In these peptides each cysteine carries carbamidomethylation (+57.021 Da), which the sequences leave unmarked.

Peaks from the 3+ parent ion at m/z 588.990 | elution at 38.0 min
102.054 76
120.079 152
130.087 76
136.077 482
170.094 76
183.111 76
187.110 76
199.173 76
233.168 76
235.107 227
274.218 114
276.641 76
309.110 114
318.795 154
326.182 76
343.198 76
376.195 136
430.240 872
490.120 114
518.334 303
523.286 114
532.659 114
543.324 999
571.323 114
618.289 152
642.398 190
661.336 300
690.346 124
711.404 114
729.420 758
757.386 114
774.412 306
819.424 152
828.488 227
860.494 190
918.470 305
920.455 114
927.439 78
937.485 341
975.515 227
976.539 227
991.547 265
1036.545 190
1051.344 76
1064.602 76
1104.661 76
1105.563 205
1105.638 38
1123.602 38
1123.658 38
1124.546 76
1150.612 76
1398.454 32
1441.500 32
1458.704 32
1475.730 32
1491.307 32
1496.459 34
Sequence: AYLGQQIYVSVLSPAR
Confidence: uncertain, 50%
Competing matches: AYLGQQLYVSVLSPAR (uncertain, 50%)
Fragment matches (first sequence): 136.077: Imm-Y; 235.107: b2; 326.182: y3-NH3; 430.240: y4; 543.324: y5; 642.398: y6; 661.336: b6; 711.404: y7-H2O; 729.420: y7; 757.386: b7-NH3; 774.412: b7; 828.488: y8; 920.455: b8-NH3; 937.485: b8; 991.547: y9; 1036.545: b9; 1104.661: y10; 1105.563: b10-H2O

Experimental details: Taxonomy: Actinidia chinensis. Digest: trypsin. The measurements were made on TripleTOF 6600.